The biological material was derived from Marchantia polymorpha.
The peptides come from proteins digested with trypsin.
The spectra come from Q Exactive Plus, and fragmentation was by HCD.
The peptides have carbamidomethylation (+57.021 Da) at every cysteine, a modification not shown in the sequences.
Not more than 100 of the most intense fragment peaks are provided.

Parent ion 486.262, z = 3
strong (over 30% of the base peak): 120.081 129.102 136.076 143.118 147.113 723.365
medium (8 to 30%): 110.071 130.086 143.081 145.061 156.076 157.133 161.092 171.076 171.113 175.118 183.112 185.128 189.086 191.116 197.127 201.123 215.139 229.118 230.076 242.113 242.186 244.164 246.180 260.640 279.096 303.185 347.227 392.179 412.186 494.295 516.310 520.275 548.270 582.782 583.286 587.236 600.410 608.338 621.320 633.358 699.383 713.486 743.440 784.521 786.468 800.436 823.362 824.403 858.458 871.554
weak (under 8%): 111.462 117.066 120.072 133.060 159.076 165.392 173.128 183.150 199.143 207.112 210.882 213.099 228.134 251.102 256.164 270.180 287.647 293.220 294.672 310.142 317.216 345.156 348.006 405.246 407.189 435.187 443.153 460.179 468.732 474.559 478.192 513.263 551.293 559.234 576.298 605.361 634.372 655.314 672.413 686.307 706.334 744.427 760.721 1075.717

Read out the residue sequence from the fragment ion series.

The precursor ion (m/z 486.262, charge 3+) has a neutral mass of 1455.764 Da.

The y ladder begins at 19.018 (water plus a proton) and is read from the C-terminus:
y1 147.113: +128.095 = K
y2 246.180: +99.067 = V
y3 347.227: +101.047 = T
y4 494.295: +147.068 = F
y5 608.338: +114.043 = N
y6 723.365: +115.027 = D
End of the y ladder to MH+: 733.41 = residues left unassigned

b series, reading in from the N-terminus, initial value a proton (1.007):
b2 242.186: +241.179 = a gap that could be K + L/I
b3 405.246: +163.060 = Y
b4 520.275: +115.029 = D
b5 633.358: +113.083 = L/I

Between the cleavages of b 633.358 and y 723.365, by the precursor mass: 101.06 = T

That gives <241.179>YDLTDNFTVK; these steps do not settle the rest. Each L may be isoleucine.

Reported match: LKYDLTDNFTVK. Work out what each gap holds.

LK accounts for the 241.179 gap (calc. 241.179).
Whole peptide: calculated 1455.761 Da, measured 1455.764.

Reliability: 99%
Annotated peaks: 120.081 imm. F | 129.102 y1-H2O+ | 130.086 y1-NH3+ | 136.076 imm. Y | 147.113 y1+ | 242.186 b2+ | 246.180 y2+ | 260.640 b4++ | 347.227 y3+ | 392.179 internal-YDL | 405.246 b3+ | 407.189 internal-KYD | 478.192 internal-TDNF | 494.295 y4+ | 520.275 b4+ | 605.361 a5+ | 608.338 y5+ | 633.358 b5+ | 706.334 y6-NH3+ | 723.365 y6+
Likely also present: TSALLAVGLK [z=2] - 189.086 b2+ | 317.216 y3+ | 713.486 y7+ | 784.521 y8+ | 871.554 y9+